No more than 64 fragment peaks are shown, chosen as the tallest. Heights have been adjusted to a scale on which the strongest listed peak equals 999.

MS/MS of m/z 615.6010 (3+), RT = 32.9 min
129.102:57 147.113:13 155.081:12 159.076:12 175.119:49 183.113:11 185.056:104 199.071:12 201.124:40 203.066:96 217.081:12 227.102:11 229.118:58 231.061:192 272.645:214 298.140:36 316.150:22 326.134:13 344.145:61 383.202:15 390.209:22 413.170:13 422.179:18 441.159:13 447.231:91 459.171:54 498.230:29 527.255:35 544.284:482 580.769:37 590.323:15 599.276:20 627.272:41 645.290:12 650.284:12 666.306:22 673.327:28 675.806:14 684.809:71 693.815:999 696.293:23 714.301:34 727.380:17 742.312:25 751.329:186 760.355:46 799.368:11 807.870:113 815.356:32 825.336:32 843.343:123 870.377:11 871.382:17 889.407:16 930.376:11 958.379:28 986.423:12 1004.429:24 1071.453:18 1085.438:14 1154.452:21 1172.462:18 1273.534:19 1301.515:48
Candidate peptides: {"DDLDPERN[Deamidated]ESEPGSQR": "99%"}
Calculated monoisotopic mass: 1843.7820 Da; Precursor mass error: -0.5 ppm; Share of listed intensity explained: 82%; Observed mass: 1843.781 Da; Stretches of unproven order: S14-Q15
What each peak is: 175.119: y1, 390.209: y3, 447.231: y4, 544.284: y5, 272.645: y5++, 673.327: y6, 760.355: y7, 889.407: y8, 1004.429: y9, 580.769: y10++, 645.290: y11++, 693.815: y12++, 751.329: y13++, 807.870: y14++, 231.061: b2, 344.145: b3, 459.171: b4, 1085.438: b9, 1172.462: b10, 1301.515: b11, 527.255: y5-NH3, 871.382: y8-H2O, 986.423: y9-H2O, 684.809: y12-H2O++, 326.134: b3-H2O, 441.159: b4-H2O, 1154.452: b10-H2O, 203.066: a2, 316.150: a3, 155.081: internal-PG, 199.071: internal-ES-H2O, 201.124: internal-DL-CO, 217.081: internal-ES, 227.102: internal-PE, 229.118: internal-DL, 383.202: internal-PER, 498.230: internal-DPER, 627.272: internal-PERN[Deamidated]E, 714.301: internal-PERN[Deamidated]ES

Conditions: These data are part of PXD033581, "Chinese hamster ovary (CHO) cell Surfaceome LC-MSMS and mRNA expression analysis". Taxonomy: Cricetulus griseus. Conditions of this sample: strain: CHO cells; material: cells; extract: cell surface capture N-glycopeptides (biotin hydrazide, streptavidin, PNGaseF release). Digest: trypsin. MS used: Q Exactive HF-X.